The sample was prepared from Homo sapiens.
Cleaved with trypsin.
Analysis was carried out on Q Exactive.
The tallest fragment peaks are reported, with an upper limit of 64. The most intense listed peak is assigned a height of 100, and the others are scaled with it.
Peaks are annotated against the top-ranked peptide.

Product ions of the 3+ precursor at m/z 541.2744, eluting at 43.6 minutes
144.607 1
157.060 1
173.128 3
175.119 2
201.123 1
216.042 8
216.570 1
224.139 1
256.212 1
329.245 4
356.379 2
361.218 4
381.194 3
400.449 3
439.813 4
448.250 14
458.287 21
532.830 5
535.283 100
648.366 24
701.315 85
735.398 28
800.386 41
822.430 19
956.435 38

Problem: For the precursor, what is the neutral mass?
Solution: The expression (m/z − 1.00728) × 3 evaluates to 1620.801 Da.

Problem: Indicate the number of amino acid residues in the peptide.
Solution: 12 residues in total.

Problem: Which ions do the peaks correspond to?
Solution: internal-SL-28 (173.128) | y1 (175.119) | internal-SL (201.123) | Y(ph) immonium (216.042) | y3 (361.218) | y4 (448.250) | y5 (535.283) | y6 (648.366) | b3 (701.315) | y7 (735.398) | b4 (800.386) | y8 (822.430) | b6-18 (956.435)

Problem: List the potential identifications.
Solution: [TMT6plex]-VEY[Phospho]VSSLSSSVR
ID confidence: 99%

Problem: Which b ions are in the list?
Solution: b3 and b4.

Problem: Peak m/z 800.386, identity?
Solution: The m/z 800.386 peak is b4, meaning the first 4 residues (VEYV), charge 1+.

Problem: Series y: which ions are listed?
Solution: y1, y3, y4, y5, y6, y7 and y8.